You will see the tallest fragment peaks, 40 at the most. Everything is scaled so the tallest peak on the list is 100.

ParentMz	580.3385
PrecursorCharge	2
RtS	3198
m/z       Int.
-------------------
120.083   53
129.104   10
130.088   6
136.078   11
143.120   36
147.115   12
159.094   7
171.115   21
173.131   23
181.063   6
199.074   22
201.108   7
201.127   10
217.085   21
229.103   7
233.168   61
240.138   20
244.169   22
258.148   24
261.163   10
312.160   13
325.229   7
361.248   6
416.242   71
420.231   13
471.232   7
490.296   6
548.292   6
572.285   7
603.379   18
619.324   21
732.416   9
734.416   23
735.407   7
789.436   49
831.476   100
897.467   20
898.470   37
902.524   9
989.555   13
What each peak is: 789.436 y7; 143.120 a2; 258.148 b3; 171.115 b2; 619.324 y5; 240.138 b3-H2O; 989.555 y9; 420.231 y3; 147.115 y1; 129.104 y1-H2O; 902.524 y8; 732.416 y6; 159.094 Imm-W; 130.088 y1-NH3; 548.292 y4
Top candidate: GLSLGIAQWSK
ID confidence: high, 99%
Modifications: none | Mass error: +19.6 ppm | Matched intensity: 31% | Cleavages seen: 8 of 10 | Observed mass: 1158.662 Da | Order not shown by the fragments: G1-L2, W9-S10
Likely also present: ESIPMLETLK, charge 2, m/z 580.82; its peaks: 217.085 b2; 361.248 y3; 490.296 y4; 603.379 y5; 831.476 y7

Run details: Conditions of this sample: material: bacterial cells; medium: meat simulation medium; time: exponential growth phase. The digesting enzyme was trypsin. Instrument used: Q Exactive HF-X. Fragmentation used: HCD.